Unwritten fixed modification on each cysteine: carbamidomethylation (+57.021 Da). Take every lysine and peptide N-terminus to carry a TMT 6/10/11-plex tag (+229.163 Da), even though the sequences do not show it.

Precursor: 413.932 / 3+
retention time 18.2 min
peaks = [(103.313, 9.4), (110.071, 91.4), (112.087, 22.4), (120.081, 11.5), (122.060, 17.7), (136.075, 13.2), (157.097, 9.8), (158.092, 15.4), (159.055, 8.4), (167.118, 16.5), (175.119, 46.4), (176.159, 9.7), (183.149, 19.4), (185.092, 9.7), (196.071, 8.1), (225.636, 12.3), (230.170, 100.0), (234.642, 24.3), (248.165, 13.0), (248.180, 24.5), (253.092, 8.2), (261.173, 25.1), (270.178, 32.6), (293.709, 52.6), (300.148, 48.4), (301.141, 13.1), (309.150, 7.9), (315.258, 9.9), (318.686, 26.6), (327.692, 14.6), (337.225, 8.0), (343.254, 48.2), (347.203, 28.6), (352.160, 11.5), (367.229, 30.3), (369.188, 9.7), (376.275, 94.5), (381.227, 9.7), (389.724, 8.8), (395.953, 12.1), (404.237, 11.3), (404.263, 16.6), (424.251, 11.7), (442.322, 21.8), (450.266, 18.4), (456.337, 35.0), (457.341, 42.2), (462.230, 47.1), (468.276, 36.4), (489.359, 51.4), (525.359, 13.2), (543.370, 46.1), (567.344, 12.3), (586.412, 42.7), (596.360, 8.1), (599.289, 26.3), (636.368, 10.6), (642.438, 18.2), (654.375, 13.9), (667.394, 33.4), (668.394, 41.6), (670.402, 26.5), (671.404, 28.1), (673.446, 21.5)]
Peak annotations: 376.28 = y1, 489.36 = y2, 586.41 = y3, 293.71 = y3^2+, 673.45 = y4, 337.23 = y4^2+, 367.23 = b1, 468.28 = b2, 234.64 = b2^2+, 567.34 = b3, 654.38 = b4, 327.69 = b4^2+, 450.27 = b2-18, 225.64 = b2-18^2+, 636.37 = b4-18, 318.69 = b4-18^2+, 110.07 = imm H, 230.17 = cleaved tag
Proposed sequence: HTVSPLK
Confidence: almost certain, 99%
PTMs: only the fixed ones; Elemental formula: C51[13C]8H100N12[15N]2O14; Calculated monoisotopic mass: 1238.7753 Da; Bonds covered: 6 of 6; Protein: Pentapeptide repeat-containing protein (E8L03_19840, A0ABX6NK36); Location: 211-217; Species: Oceanidesulfovibrio marinus; Residues whose order the peaks leave open: none
Likely also present: LVTVHDATR/3 at m/z 414.25, with 175.12 = y1, 347.20 = y3, 442.32 = b2, 462.23 = y4, 543.37 = b3, 599.29 = y5, 642.44 = b4

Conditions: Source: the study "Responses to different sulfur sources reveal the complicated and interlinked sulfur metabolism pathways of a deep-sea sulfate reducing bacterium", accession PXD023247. Source species: Oceanidesulfovibrio marinus. Sample details: run type: fraction series; strain: CS1; material: cells. Digestion of the proteins employed trypsin. Spectra were acquired by HCD fragmentation; the instrument was Q Exactive Plus.